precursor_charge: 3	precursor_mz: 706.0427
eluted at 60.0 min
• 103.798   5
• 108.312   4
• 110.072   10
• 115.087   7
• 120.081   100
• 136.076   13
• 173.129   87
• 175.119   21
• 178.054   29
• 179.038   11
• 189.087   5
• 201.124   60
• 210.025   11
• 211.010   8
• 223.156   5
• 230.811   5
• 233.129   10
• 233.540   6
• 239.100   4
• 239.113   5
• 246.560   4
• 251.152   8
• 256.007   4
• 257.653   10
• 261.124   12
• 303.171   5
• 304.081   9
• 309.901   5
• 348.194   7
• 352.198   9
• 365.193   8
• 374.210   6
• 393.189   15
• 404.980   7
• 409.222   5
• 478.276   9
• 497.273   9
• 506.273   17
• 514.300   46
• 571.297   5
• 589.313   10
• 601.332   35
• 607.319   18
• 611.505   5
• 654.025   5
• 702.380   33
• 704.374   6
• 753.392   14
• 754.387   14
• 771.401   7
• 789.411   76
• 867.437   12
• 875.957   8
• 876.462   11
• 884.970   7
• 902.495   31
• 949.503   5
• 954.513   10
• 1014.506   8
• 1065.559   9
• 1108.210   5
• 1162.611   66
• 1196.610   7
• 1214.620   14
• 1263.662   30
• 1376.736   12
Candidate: SLFPGTHLTPYLSTSPLER (very strong, 99%)
Modifications: none; Elemental formula: C97H150N24O29; Error: +2.9 ppm; Intensity explained: 79%; Backbone bonds with an ion: 12 of 18; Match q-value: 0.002; Species: Homo sapiens; Specificity: one end was not made by the enzyme; Order taken from the database: S1-L2, P4-H7, P16-E18
Interpreted peaks:
ion	m/z
imm(F)	120.08
a2	173.13
y7	789.41
y10	1162.61
b2	201.12
y4	514.30
y5	601.33
y6	702.38
y8	902.50
y11	1263.66
y1	175.12
internal PGTHLT	607.32
internal PGTHL	506.27
internal PGTH	393.19
b11	1214.62
imm(Y)	136.08
y12	1376.74
internal PY	261.12
y16-H2O++ isotope	876.46
internal PY-CO	233.13
imm(H)	110.07
b9	954.51
y4++	257.65
y4-NH3	497.27
y9	1065.56
internal THL	352.20
y16-H2O++	875.96
internal HL	251.15
y16++	884.97
y7-H2O	771.40
b3	348.19
b11-H2O	1196.61
internal PYL	374.21
internal ST	189.09
internal GTHL	409.22
y17-H2O++	949.50
internal HL-CO	223.16
internal TH	239.11

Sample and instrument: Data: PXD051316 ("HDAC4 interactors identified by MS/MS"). Organism of origin: Homo sapiens. Proteins were digested with trypsin. These are HCD spectra.